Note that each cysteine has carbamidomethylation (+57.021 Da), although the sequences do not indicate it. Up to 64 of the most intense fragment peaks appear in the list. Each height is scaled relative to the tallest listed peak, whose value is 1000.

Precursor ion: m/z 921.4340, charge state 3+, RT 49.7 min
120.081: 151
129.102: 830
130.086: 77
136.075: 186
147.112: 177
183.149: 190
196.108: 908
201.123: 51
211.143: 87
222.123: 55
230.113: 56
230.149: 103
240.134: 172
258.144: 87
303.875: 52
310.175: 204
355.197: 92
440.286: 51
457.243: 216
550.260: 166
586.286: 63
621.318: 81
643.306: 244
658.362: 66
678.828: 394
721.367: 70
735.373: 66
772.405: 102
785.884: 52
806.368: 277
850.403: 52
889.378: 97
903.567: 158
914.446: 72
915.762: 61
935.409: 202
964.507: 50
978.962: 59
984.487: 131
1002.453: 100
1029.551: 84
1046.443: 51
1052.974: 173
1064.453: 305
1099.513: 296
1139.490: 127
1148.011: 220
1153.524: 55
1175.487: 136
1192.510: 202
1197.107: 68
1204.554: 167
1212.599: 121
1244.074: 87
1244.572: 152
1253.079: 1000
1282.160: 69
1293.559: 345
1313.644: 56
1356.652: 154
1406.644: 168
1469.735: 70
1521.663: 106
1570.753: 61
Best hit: TKPIW(+31.99)TRNPDDITQEEYGEFYK - 90%
Monoisotopic mass: 2761.2871 Da
Precursor mass error: -2.5 ppm
Explained intensity: 55%
Bond coverage: 17 of 21
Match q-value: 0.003
Protein match: Heat shock protein HSP 90-beta (HSP90AB1, P08238)
Species: Homo sapiens
Neutral mass: 2761.280 Da
Residues whose order the peaks leave open: T1-K2, P3-I4, R7-N8, P9-D10
Labelled peaks:
ion	m/z
y1-18	129.102
b11^2	678.828
y10	1293.559
y8	1064.453
y6	806.368
y5	643.306
y3	457.243
y2	310.175
y9	1192.510
y7	935.409
int. PI-28	183.149
imm(Y)	136.075
y1	147.112
y17^2	1052.974
y11	1406.644
b11	1356.652
imm(F)	120.081
y9-17	1175.487
y12	1521.663
b2	230.149
y16^2	1002.453
int. PI	211.143
b8	1029.551
b10^2	621.318
y1-17	130.086
b15^2	914.446
b12	1469.735
b12^2	735.373
y4	586.286
parent-17^3	915.762
b16^2	978.962
int. TQ	230.113
b19^2	1153.524
b4	440.286
y8-18	1046.443

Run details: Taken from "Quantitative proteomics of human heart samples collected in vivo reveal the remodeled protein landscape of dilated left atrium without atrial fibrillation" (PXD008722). The sample material stems from Homo sapiens. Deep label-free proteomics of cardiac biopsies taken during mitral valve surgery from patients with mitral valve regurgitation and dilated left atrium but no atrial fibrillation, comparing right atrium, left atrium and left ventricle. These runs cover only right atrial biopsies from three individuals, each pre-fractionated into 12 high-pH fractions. The proteins were cleaved with trypsin. For these measurements the instrument was Q Exactive and fragmentation was done by HCD.